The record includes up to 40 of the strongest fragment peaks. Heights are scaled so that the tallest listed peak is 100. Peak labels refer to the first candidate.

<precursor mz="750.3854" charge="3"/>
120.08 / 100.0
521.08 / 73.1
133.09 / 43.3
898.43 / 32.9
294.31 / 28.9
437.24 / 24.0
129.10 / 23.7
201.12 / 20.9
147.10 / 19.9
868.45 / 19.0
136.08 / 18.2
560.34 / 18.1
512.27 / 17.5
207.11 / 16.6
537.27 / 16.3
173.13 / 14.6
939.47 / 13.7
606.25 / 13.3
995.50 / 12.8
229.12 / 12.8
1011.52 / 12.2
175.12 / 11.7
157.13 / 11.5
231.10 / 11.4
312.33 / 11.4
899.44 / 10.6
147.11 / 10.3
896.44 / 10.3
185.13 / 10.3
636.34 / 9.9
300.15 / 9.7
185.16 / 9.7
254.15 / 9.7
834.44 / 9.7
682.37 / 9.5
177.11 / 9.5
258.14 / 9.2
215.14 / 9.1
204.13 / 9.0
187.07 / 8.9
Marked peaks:
147.11 y1
204.13 y2
537.27 y5
636.34 y6
898.43 y8
1011.52 y9
512.27 b5
682.37 b7
868.45 b9
939.47 b10
129.10 y1-18
300.15 ALD internal
120.08 imm F
899.44 y8 13C
Match: DPSLVVAGEALDALFDVFADGK [0.90]
Mods: none
Monoisotopic mass: 2248.1263 Da
Bond coverage: 10 of 21
Order taken from the database: D1-V5, V6-A7, G8-E9, L11-A13, F15-D16, F18-D20

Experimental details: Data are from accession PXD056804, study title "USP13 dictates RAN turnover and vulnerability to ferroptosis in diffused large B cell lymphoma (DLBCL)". Organism of origin: Homo sapiens. Conditions of this sample: strain: HEK293T; material: cells; genotype: empty vector; medium: DMEM with 10% fetal bovine serum; time: 48 h after transfection. Digestion protease: trypsin. MS2 spectra: HCD, acquired on Q Exactive.